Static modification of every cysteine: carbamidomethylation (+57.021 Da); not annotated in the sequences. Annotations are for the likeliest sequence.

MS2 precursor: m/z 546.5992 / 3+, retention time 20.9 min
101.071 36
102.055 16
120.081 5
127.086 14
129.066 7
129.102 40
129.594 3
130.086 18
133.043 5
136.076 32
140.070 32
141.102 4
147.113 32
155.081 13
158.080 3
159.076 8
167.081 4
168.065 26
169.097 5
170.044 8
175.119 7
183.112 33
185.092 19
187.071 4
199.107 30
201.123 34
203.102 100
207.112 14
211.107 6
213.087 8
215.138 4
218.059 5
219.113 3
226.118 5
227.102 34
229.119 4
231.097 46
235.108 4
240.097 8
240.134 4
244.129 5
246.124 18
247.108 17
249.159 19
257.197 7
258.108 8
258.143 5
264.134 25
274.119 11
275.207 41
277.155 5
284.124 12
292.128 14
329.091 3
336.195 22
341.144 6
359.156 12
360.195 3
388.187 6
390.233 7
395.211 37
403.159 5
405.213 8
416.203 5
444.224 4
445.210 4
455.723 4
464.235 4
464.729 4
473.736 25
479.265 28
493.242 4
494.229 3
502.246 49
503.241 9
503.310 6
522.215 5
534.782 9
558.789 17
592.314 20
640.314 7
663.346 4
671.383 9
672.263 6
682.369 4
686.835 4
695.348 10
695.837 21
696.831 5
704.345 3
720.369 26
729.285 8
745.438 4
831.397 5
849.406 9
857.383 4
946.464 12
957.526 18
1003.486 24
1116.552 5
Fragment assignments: 147.113 (y1 +K), 275.207 (y2 +K), 390.233 (y3 +D), 663.346 (y5 +CL), 720.369 (y6 +G), 849.406 (y7 +E), 946.464 (y8 +P), 473.736 (y8^2), 1003.486 (y9 +G), 502.246 (y9^2), 558.789 (y10^2 +L), 640.314 (y11^2 +Y), 704.345 (y12^2 +Q), 231.097 (b2 +TE), 359.156 (b3 +Q), 522.215 (b4 +Y), 129.102 (y1-18), 130.086 (y1-17), 257.197 (y2-18), 129.594 (y2-17^2), 831.397 (y7-18), 416.203 (y7-18^2), 464.729 (y8-18^2), 493.242 (y9-18^2), 695.348 (y12-18^2), 695.837 (y12-17^2), 213.087 (b2-18), 341.144 (b3-18), 203.102 (a2), 127.086 (internal-GP-28), 155.081 (internal-GP), 159.076 (internal-EG-28), 187.071 (internal-EG), 199.107 (internal-PE-28), 201.123 (internal-LD-28), 218.059 (internal-GC), 227.102 (internal-PE), 229.119 (internal-LD), 240.097 (internal-EQ-18), 244.129 (internal-DK), 246.124 (internal-CL-28), 249.159 (internal-YL-28), 258.108 (internal-EQ), 264.134 (internal-QY-28), 274.119 (internal-CL), 277.155 (internal-YL), 284.124 (internal-GPE), 292.128 (internal-QY), 405.213 (internal-QYL), 672.263 (internal-PEGCLD), 101.071 (imm Q), 102.055 (imm E), 133.043 (imm C(cam)), 136.076 (imm Y)
Best candidate: TEQYLGPEGCLDKK - 0.99
Chemical formula: C70H112N18O25S; Calculated mass: 1636.7767 Da; Error: -0.5 ppm; Bond coverage: 11 of 13; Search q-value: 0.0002; Protein match: LOW QUALITY PROTEIN: complement factor I (cfi, A0ABM3EF61); Residues: 101-114; Observed mass: 1636.776 Da

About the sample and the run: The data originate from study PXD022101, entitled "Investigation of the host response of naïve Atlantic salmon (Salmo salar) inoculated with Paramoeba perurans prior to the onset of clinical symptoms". Sample: Salmo salar. The sample: material: blood serum. Proteolysis was carried out with trypsin. The peptide ions were fragmented by HCD; the mass spectrometer was Q Exactive.